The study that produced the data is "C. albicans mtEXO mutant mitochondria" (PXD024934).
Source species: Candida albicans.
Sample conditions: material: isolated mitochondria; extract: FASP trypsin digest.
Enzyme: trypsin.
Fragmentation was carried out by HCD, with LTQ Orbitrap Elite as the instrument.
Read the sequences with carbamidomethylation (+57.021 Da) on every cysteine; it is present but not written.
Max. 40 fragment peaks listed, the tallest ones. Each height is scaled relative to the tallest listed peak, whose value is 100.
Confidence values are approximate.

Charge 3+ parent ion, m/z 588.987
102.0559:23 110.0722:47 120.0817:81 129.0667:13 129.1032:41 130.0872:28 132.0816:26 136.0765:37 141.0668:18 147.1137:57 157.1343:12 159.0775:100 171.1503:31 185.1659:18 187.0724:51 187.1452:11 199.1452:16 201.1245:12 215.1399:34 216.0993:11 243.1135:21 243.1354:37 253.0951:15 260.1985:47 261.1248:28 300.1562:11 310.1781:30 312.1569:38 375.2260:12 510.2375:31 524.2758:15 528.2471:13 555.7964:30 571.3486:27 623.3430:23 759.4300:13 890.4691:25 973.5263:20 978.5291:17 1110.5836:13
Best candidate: DALEIIHDVSTPVDIK
ID confidence: firm, 99%
Chemical formula: C78H129N19O27 | Calculated monoisotopic mass: 1763.9305 Da | Intensity explained: 58% | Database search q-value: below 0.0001 | Source protein: T-complex protein 1 subunit gamma (CCT3, Q5AK16) | Location: 132-147 | Species: Candida albicans | Order not shown by the fragments: D1-A2, E4-I6, D8-V9, S10-T11, P12-V13
Peak labels:
102.0559 23 imm(E)
110.0722 47 imm(H)
120.0817 81 ?
129.0667 13 ?
129.1032 41 y1-H2O
130.0872 28 y1-NH3
132.0816 26 ?
136.0765 37 ?
141.0668 18 ?
147.1137 57 y1
157.1343 12 ?
159.0775 100 a2
171.1503 31 ?
185.1659 18 ?
187.0724 51 b2
187.1452 11 ?
199.1452 16 ?
201.1245 12 ?
215.1399 34 LE-CO internal
216.0993 11 ?
243.1135 21 ?
243.1354 37 LE internal
253.0951 15 HD internal
260.1985 47 y2
261.1248 28 ?
300.1562 11 b3
310.1781 30 ?
312.1569 38 PVD internal
375.2260 12 y3
510.2375 31 ?
524.2758 15 b5-H2O
528.2471 13 ?
555.7964 30 y10^2+
571.3486 27 y5
623.3430 23 ?
759.4300 13 y7
890.4691 25 ?
973.5263 20 y9
978.5291 17 ?
1110.5836 13 y10